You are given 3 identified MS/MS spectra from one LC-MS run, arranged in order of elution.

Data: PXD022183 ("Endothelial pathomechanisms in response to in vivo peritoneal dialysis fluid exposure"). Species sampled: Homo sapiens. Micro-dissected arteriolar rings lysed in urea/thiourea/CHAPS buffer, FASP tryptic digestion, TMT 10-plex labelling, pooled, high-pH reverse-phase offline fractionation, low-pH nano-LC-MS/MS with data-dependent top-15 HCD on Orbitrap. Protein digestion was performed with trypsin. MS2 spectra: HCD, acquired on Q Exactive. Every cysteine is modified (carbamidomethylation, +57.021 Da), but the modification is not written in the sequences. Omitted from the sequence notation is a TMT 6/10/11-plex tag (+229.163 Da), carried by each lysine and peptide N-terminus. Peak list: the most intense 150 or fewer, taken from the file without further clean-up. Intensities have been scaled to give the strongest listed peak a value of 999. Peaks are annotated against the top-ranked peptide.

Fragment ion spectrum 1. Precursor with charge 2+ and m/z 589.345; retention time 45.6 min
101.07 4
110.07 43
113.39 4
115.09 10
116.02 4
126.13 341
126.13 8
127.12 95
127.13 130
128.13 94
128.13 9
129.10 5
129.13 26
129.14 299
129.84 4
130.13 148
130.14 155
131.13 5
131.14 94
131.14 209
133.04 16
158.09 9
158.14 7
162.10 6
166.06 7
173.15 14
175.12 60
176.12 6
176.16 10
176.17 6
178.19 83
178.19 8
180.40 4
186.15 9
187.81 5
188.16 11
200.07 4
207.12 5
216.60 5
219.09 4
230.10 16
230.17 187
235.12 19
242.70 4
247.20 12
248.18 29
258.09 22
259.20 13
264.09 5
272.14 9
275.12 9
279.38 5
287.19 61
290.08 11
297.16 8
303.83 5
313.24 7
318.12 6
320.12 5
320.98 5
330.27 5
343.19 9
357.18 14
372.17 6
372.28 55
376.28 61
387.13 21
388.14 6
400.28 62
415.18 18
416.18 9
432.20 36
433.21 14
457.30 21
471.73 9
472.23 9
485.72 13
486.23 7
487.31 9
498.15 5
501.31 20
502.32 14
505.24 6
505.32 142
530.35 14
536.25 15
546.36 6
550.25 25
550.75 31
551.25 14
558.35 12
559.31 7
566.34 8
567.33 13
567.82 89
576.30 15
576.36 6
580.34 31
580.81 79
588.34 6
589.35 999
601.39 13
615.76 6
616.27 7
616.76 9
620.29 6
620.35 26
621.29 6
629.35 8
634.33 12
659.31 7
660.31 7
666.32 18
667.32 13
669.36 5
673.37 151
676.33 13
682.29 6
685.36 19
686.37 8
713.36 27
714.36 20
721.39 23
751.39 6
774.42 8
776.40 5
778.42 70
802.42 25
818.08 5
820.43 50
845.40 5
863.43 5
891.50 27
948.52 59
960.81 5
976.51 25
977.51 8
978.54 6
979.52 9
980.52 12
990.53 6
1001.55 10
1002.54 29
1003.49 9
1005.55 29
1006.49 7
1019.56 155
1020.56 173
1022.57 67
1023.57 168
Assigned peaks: 376.28 = y1, 505.32 = y2, 620.35 = y3, 721.39 = y4, 778.42 = y5, 891.50 = y6, 287.19 = b1, 400.28 = b2, 457.30 = b3, 558.35 = b4, 673.37 = b5, 802.42 = b6, 487.31 = y2-H2O, 259.20 = a1, 372.28 = a2, 530.35 = a4, 774.42 = a6, 580.34 = parent-H2O²⁺, 589.35 = parent²⁺, 230.17 = intact tag, 126.13 = tag reporter, 126.13 = tag reporter, 127.12 = tag reporter, 127.13 = tag reporter, 128.13 = tag reporter, 128.13 = tag reporter, 129.13 = tag reporter, 129.14 = tag reporter, 130.13 = tag reporter, 130.14 = tag reporter, 131.13 = tag reporter, 131.14 = tag reporter, 131.14 = tag reporter
Putative peptide: GIGTDEK (99%)

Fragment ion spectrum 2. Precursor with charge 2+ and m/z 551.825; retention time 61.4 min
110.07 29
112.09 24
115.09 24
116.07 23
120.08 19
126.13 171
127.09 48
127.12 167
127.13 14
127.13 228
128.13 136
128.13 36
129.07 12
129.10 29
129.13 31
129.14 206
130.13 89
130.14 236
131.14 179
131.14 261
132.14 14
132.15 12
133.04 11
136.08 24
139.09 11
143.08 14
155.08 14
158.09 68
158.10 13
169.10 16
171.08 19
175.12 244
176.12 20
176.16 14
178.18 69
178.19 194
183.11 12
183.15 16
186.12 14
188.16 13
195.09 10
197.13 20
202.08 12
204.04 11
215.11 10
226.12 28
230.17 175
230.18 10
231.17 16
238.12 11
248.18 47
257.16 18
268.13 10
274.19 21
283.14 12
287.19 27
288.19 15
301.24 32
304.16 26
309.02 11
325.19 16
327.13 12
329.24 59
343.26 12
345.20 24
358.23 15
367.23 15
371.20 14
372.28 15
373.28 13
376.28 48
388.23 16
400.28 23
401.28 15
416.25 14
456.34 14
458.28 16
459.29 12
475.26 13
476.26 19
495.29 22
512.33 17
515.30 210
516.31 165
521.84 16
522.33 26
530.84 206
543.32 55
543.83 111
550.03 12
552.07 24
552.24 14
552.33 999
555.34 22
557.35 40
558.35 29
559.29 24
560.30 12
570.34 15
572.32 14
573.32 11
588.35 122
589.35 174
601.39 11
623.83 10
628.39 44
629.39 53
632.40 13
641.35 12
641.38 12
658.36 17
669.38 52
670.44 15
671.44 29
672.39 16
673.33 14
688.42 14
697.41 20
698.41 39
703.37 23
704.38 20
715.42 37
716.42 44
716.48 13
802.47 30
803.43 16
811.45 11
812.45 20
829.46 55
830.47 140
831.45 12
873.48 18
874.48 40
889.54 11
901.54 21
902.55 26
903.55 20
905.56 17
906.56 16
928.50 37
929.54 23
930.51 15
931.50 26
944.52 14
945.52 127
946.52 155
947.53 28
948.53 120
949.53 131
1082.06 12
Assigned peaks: 175.12 = y1, 274.19 = y2, 388.23 = y3, 475.26 = y4, 588.35 = y5, 703.37 = y6, 287.19 = b1, 400.28 = b2, 515.30 = b3, 628.39 = b4, 715.42 = b5, 829.46 = b6, 158.09 = y1-NH3, 257.16 = y2-NH3, 371.20 = y3-NH3, 570.34 = y5-H2O, 697.41 = b5-H2O, 811.45 = b6-H2O, 372.28 = a2, 112.09 = imm R-NH3, 230.17 = intact tag, 126.13 = tag reporter, 127.12 = tag reporter, 127.13 = tag reporter, 127.13 = tag reporter, 128.13 = tag reporter, 128.13 = tag reporter, 129.13 = tag reporter, 129.14 = tag reporter, 130.13 = tag reporter, 130.14 = tag reporter, 131.14 = tag reporter, 131.14 = tag reporter, 132.14 = tag reporter iso1, 132.15 = tag reporter iso1, 176.12 = y1 iso1, 231.17 = intact tag iso1, 704.38 = y6 iso1
Putative peptide: GLDISNVR (99%)

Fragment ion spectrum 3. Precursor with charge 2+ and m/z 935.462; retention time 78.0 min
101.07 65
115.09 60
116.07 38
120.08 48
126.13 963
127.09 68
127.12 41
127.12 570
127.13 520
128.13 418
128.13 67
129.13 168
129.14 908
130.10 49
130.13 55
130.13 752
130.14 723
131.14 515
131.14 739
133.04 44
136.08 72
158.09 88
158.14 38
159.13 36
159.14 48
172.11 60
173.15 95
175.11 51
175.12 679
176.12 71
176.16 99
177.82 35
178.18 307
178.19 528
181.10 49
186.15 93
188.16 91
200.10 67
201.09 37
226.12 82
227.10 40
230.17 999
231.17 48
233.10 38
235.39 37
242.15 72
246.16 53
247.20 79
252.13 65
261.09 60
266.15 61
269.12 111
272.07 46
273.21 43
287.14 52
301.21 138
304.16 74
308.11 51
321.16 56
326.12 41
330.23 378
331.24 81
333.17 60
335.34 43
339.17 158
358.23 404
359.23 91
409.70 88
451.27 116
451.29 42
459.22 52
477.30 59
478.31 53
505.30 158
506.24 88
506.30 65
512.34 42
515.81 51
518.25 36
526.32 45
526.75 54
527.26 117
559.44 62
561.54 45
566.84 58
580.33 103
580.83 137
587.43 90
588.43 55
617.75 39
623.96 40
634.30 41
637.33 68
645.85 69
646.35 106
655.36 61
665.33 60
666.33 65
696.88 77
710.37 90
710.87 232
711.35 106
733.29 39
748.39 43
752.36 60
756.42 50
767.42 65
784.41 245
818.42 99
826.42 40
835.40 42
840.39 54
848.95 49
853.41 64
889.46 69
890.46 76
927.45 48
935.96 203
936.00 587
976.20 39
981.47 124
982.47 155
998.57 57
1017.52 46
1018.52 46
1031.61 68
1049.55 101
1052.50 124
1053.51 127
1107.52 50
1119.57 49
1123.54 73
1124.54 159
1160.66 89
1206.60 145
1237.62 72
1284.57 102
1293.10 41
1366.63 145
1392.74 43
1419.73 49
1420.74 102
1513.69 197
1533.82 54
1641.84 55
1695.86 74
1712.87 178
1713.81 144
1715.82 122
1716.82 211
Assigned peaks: 175.12 = y1, 304.16 = y2, 506.24 = y4, 634.30 = y5, 818.42 = y7, 889.46 = y8, 1017.52 = y9, 358.23 = b1, 505.30 = b2, 665.33 = b3, 752.36 = b4, 853.41 = b5, 981.47 = b6, 1052.50 = b7, 1123.54 = b8, 158.09 = y1-NH3, 287.14 = y2-NH3, 835.40 = b5-H2O, 330.23 = a1, 477.30 = a2, 637.33 = a3, 101.07 = imm Q, 120.08 = imm F, 133.04 = imm C(cam), 230.17 = intact tag, 126.13 = tag reporter, 127.12 = tag reporter, 127.12 = tag reporter, 127.13 = tag reporter, 128.13 = tag reporter, 128.13 = tag reporter, 129.13 = tag reporter, 129.14 = tag reporter, 130.13 = tag reporter, 130.13 = tag reporter, 130.14 = tag reporter, 131.14 = tag reporter, 131.14 = tag reporter, 176.12 = y1 iso1, 231.17 = intact tag iso1, 331.24 = a1 iso1, 359.23 = b1 iso1, 506.30 = b2 iso1, 890.46 = y8 iso1, 1018.52 = y9 iso1, 1053.51 = b7 iso1
Putative peptide: QFCSTQAALQAMER (99%)